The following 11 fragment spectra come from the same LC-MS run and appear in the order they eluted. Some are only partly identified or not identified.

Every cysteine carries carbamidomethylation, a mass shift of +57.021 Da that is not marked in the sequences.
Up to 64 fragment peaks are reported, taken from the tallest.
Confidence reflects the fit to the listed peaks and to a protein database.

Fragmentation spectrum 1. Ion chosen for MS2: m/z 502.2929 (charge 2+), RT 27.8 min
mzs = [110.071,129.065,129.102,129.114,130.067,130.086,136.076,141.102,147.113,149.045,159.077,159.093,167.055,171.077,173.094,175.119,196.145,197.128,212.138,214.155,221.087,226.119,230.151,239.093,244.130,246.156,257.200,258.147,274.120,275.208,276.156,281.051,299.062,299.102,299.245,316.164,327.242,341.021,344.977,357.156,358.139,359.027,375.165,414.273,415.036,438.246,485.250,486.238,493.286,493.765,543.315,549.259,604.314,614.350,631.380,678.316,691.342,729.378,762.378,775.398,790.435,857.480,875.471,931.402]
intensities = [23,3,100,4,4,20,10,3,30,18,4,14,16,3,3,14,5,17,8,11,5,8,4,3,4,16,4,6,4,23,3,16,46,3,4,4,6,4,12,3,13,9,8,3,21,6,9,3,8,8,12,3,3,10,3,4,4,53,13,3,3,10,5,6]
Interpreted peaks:
m/z 147.11: y1 +K
m/z 275.21: y2 +K
m/z 790.44: y7
m/z 214.16: b2 +GK[+28.0313]
m/z 327.24: b3 +L
m/z 414.27: b4 +S
m/z 543.32: b5 +E
m/z 614.35: b6 +A
m/z 729.38: b7 +D
m/z 857.48: b8 +K
m/z 129.10: y1-H2O
m/z 130.09: y1-NH3
m/z 257.20: y2-H2O
m/z 196.15: b2-H2O
m/z 197.13: b2-NH3
m/z 299.25: a3
m/z 493.29: parent-H2O++
Assignment: GK[+28.0313]LSEADKK (low, 45%); or GK[+28.0313]ISEADKK (low, 45%)
Neutral mass: 1002.571 Da

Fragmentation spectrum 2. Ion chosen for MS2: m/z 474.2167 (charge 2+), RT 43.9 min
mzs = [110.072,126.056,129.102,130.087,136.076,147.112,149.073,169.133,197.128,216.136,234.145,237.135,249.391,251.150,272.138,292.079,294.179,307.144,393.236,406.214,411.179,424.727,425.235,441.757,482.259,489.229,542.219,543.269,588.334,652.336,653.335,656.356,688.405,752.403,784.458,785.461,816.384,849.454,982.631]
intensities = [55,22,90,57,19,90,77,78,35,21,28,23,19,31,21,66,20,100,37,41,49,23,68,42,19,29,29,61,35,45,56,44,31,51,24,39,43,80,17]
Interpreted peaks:
m/z 147.11: y1 +K
m/z 307.14: y2 +C
m/z 406.21: y3 +V
m/z 543.27: y4 +H
m/z 272.14: y4++
m/z 656.36: y5 +I
m/z 816.38: y6 +C
m/z 292.08: b2 +MC
m/z 542.22: b4 +IH
m/z 129.10: y1-H2O
m/z 130.09: y1-NH3
m/z 411.18: internal-CIH
m/z 110.07: H immonium
Assignment: MCIHVCK (very high, 99%)
Formula: C38H66N12O10S3
Intensity explained: 43%
Backbone bonds with an ion: 6 of 6
Neutral mass: 946.419 Da
Residues the ladder does not order: none

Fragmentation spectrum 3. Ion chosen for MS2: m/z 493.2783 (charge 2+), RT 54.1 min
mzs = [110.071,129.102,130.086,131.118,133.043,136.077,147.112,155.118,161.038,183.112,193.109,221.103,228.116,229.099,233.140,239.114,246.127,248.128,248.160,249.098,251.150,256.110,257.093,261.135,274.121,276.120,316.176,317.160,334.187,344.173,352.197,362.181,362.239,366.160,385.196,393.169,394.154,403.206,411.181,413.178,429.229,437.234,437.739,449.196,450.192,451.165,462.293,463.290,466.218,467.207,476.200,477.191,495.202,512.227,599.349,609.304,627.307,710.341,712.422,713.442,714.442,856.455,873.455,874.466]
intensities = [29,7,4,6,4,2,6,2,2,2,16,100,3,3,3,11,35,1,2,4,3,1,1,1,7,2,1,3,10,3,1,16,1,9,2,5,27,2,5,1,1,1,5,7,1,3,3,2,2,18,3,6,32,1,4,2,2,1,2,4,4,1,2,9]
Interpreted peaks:
m/z 147.11: y1 +K
m/z 248.16: y2 +T
m/z 462.29: y4 +TL
m/z 599.35: y5 +H
m/z 274.12: b2 +IC
m/z 129.10: y1-H2O
m/z 130.09: y1-NH3
m/z 256.11: b2-H2O
m/z 246.13: a2
m/z 334.19: internal-IHT-H2O
m/z 352.20: internal-IHT
m/z 411.18: internal-CIH
m/z 512.23: internal-CIHT
m/z 110.07: H immonium
m/z 133.04: C(cam) immonium
Assignment: ICIHTLTK (moderate, 75%); or another sequence or form (very low, 25%)
Neutral mass: 984.542 Da

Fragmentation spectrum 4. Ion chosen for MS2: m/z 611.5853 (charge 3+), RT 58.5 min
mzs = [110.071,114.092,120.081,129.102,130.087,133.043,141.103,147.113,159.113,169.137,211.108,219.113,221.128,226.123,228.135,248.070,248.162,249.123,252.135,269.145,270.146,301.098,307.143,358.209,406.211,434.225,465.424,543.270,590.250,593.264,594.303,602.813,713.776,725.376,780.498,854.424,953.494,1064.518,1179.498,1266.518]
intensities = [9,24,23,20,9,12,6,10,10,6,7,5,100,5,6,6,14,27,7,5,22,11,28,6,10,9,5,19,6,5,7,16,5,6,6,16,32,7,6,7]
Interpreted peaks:
m/z 147.11: y1 +K
m/z 307.14: y2 +C
m/z 406.21: y3 +V
m/z 543.27: y4 +H
m/z 1179.50: y9
m/z 590.25: y9++
m/z 1266.52: y10 +S
m/z 713.78: y11++ +C
m/z 249.12: b2 +TF
m/z 129.10: y1-H2O
m/z 130.09: y1-NH3
m/z 221.13: a2
m/z 219.11: internal-FA
m/z 248.07: internal-SC
m/z 110.07: H immonium
m/z 120.08: F immonium
m/z 133.04: C(cam) immonium
Assignment: TFASCSTDM[+15.9949]CIHVCK (very high, 99%)
Formula: C73H117N21O26S4
Intensity explained: 56%
Backbone bonds with an ion: 8 of 14
Neutral mass: 1831.734 Da
Residues the ladder does not order: T1-F2, A3-S4, T7-I11

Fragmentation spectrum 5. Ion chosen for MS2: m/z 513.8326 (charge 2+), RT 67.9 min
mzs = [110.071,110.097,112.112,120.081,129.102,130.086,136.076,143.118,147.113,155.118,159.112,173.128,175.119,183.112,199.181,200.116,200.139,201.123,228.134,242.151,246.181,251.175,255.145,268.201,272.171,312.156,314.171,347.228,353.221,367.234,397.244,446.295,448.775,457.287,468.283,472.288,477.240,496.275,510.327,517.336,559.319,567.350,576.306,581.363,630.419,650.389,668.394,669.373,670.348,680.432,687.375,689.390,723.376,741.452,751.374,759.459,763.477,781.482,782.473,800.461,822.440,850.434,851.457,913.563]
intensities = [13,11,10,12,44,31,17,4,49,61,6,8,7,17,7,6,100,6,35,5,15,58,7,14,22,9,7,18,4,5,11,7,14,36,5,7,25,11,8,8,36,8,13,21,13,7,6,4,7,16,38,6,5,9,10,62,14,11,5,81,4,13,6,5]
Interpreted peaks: no ion series assigned
Assignment: unidentified
Neutral mass: 1025.651 Da

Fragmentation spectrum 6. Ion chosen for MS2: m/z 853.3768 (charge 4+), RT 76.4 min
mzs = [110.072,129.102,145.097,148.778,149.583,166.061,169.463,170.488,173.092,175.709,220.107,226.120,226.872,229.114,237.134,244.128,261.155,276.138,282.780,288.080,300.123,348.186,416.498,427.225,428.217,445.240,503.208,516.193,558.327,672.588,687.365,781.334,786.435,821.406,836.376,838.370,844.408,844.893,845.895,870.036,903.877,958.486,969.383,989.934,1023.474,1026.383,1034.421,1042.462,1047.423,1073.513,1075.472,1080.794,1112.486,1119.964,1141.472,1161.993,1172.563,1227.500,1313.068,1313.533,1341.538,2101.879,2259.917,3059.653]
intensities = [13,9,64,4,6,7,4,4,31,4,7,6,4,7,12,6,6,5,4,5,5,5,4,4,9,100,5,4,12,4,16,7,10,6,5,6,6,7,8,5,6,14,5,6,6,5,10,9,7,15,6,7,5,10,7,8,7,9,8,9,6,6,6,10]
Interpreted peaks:
m/z 261.16: y2 +NK
m/z 348.19: y3 +S
m/z 445.24: y4 +P
m/z 558.33: y5 +I
m/z 687.37: y6 +E
m/z 786.44: y7 +V
m/z 958.49: y9 +GD
m/z 1073.51: y10 +D
m/z 1172.56: y11 +V
m/z 173.09: b2 +TA
m/z 989.93: b19++
m/z 1119.96: b21++ +ME
m/z 129.10: y1-H2O
m/z 244.13: y2-NH3
m/z 427.23: y4-H2O
m/z 428.22: y4-NH3
m/z 145.10: a2
m/z 288.08: internal-DGD
m/z 110.07: H immonium
Assignment: TANGEENGAHTIANNHTDMMEVDGDVEIPSNK (high, 90%)
Formula: C137H216N42O56S2
Intensity explained: 55%
Backbone bonds with an ion: 11 of 31
Neutral mass: 3409.478 Da
Residues the ladder does not order: T1-A2, N3-M19, M20-E21, G24-D25, N31-K32

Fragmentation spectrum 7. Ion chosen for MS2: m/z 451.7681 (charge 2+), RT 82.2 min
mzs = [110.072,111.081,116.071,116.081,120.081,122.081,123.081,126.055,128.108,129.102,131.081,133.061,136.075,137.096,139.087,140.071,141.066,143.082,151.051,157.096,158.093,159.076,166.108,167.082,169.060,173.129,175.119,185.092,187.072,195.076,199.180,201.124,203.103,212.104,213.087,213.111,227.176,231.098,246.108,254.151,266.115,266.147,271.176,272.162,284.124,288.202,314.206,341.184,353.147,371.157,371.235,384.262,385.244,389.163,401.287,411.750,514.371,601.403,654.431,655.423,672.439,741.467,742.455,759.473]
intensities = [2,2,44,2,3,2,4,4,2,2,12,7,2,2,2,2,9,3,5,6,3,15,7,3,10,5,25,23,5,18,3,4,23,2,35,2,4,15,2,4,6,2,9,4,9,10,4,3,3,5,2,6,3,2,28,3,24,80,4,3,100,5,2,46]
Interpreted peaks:
m/z 175.12: y1 +R
m/z 288.20: y2 +L
m/z 401.29: y3 +I
m/z 514.37: y4 +I
m/z 601.40: y5 +S
m/z 672.44: y6 +A
m/z 759.47: y7 +S
m/z 231.10: b2 +[+42.0106]-TS
m/z 389.16: b4 +AS
m/z 158.09: y1-NH3
m/z 271.18: y2-NH3
m/z 384.26: y3-NH3
m/z 654.43: y6-H2O
m/z 741.47: y7-H2O
m/z 371.24: y7-H2O++
m/z 213.09: b2-H2O
m/z 284.12: b3-H2O
m/z 371.16: b4-H2O
m/z 116.07: a1
m/z 203.10: a2
m/z 131.08: internal-SA-CO
m/z 141.07: internal-SA-H2O
m/z 159.08: internal-SA
m/z 173.13: internal-SI-CO
m/z 199.18: internal-II-CO
m/z 201.12: internal-SI
m/z 227.18: internal-II
m/z 246.11: internal-SAS
m/z 254.15: internal-ASI-H2O
m/z 272.16: internal-ASI
m/z 314.21: internal-SII
m/z 385.24: internal-ASII
Assignment: [+42.0106]-TSASIILR (high, 85%); or another sequence or form (very low, 15%)
Formula: C39H71N11O13
Intensity explained: 79%
Backbone bonds with an ion: 7 of 7
Neutral mass: 901.522 Da
Residues the ladder does not order: none

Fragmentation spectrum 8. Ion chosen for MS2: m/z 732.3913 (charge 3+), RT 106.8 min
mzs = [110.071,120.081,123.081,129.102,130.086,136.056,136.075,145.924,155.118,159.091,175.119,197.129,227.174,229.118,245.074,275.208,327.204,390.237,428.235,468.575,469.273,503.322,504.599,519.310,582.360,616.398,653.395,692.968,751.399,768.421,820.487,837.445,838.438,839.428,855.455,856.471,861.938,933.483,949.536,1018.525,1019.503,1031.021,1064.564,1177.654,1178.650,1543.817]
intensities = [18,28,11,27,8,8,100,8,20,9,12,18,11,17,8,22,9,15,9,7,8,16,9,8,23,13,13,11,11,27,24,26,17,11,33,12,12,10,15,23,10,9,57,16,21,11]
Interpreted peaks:
m/z 275.21: y2 +KK
m/z 390.24: y3 +D
m/z 503.32: y4 +L
m/z 616.40: y5 +L
m/z 820.49: y7 +GF
m/z 949.54: y8 +E
m/z 1064.56: y9 +D
m/z 1177.65: y10 +L
m/z 155.12: b1 +[+26.0157]-K
m/z 469.27: b5
m/z 582.36: b6 +L
m/z 653.40: b7 +A
m/z 327.20: b7++
m/z 768.42: b8 +D
m/z 855.46: b9 +S
m/z 428.24: b9++
m/z 1018.53: b10 +Y
m/z 129.10: y1-H2O
m/z 130.09: y1-NH3
m/z 751.40: b8-NH3
m/z 837.45: b9-H2O
m/z 838.44: b9-NH3
m/z 227.17: internal-LL
m/z 229.12: internal-LD
m/z 120.08: F immonium
m/z 136.08: Y immonium
m/z 1178.65: y10 13C
Assignment: [+26.0157]-KLGGSLADSYLDEGFLLDKK (high, 90%)
Intensity explained: 75%
Backbone bonds with an ion: 14 of 19
Neutral mass: 2194.152 Da
Residues the ladder does not order: L2-S5, G14-F15

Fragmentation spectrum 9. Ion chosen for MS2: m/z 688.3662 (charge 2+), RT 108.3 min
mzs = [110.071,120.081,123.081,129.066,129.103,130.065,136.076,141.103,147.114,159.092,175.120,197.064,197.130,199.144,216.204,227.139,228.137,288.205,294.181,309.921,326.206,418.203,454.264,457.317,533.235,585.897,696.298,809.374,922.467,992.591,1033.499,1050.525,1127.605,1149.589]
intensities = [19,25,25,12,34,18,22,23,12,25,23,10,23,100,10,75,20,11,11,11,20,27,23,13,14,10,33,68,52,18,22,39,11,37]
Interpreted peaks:
m/z 175.12: y1 +R
m/z 418.20: y3 +EN
m/z 533.24: y4 +D
m/z 696.30: y5 +Y
m/z 809.37: y6 +I
m/z 922.47: y7 +I
m/z 1050.53: y8 +Q
m/z 1149.59: y9 +V
m/z 227.14: b2 +[+26.0157]-SI
m/z 326.21: b3 +V
m/z 454.26: b4 +Q
m/z 1033.50: y8-NH3
m/z 199.14: a2
m/z 228.14: internal-VQ
m/z 136.08: Y immonium
Assignment: [+26.0157]-SIVQIIYDENR (low, 40%); or [+26.0157]-SLVQIIYDENR (low, 40%); or another sequence or form (very low, 20%)
Neutral mass: 1374.718 Da

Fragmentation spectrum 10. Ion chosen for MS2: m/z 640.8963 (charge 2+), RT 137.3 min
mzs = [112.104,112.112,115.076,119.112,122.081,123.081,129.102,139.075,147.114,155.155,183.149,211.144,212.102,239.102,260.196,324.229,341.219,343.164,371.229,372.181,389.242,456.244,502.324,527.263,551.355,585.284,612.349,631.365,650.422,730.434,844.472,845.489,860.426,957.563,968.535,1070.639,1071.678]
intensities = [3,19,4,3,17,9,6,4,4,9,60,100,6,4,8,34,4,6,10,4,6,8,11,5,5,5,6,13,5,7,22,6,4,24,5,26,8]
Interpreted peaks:
m/z 147.11: y1 +K
m/z 260.20: y2 +L
m/z 389.24: y3 +E
m/z 502.32: y4 +L
m/z 631.37: y5 +E
m/z 730.43: y6 +V
m/z 844.47: y7 +N
m/z 957.56: y8 +L
m/z 1070.64: y9 +L
m/z 211.14: b2 +[+26.0157]-IA
m/z 324.23: b3 +L
m/z 551.36: b5 +LN
m/z 650.42: b6 +V
m/z 129.10: y1-H2O
m/z 371.23: y3-H2O
m/z 112.11: a1
m/z 183.15: a2
m/z 341.22: internal-LLN
m/z 456.24: internal-LNVE
Assignment: [+26.0157]-IALLNVELELK (high, 85%); or another sequence or form (very low, 15%)
Intensity explained: 78%
Backbone bonds with an ion: 9 of 10
Neutral mass: 1279.778 Da
Residues the ladder does not order: I1-A2

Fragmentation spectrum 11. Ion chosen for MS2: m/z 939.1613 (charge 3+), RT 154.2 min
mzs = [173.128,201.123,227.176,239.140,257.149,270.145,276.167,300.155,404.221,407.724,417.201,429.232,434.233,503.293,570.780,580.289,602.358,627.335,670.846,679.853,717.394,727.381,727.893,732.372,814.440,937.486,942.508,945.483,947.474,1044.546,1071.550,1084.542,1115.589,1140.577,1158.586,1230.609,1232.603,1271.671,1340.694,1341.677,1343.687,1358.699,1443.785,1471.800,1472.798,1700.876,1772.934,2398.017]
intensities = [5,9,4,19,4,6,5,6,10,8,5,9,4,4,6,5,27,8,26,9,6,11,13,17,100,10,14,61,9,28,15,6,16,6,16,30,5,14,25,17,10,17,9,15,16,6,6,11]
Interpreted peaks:
m/z 276.17: y2 +TR
m/z 404.22: y3 +Q
m/z 503.29: y4 +V
m/z 602.36: y5 +V
m/z 717.39: y6 +D
m/z 814.44: y7 +P
m/z 407.72: y7++
m/z 945.48: y8 +M
m/z 1044.55: y9 +V
m/z 1115.59: y10 +A
m/z 1230.61: y11 +D
m/z 1343.69: y12 +I
m/z 580.29: b11++
m/z 1472.80: b14 +LSL
m/z 1700.88: b16 +ID
m/z 1341.68: b13-H2O
m/z 727.89: b14-H2O++
m/z 173.13: internal-TV-CO
m/z 201.12: internal-TV
m/z 227.18: internal-LI
m/z 300.16: internal-IDA
m/z 429.23: internal-SLID
m/z 627.34: internal-PIESLS
Assignment: GTVFDGRPIESLSLIDAVMPDVVQTR (high, 90%)
Formula: C123H203N33O40S
Intensity explained: 58%
Backbone bonds with an ion: 12 of 25
Neutral mass: 2814.462 Da
Residues the ladder does not order: G1-S11, L12-L14, T25-R26

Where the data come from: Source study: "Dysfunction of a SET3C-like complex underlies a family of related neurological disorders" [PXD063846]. Biological source: Mus musculus. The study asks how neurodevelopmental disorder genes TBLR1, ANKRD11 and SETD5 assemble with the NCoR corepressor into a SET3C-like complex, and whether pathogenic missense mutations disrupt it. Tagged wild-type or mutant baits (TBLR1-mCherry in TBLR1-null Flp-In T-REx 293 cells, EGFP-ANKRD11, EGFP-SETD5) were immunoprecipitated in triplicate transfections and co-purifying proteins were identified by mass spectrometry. Recorded for this sample: strain: Flp-In T-REx 293; material: cells; genotype: TBLR1 knockout; treatment: bait: wild-type TBLR1-mCherry. Enzymatic digestion was performed using trypsin. Fragmentation by HCD.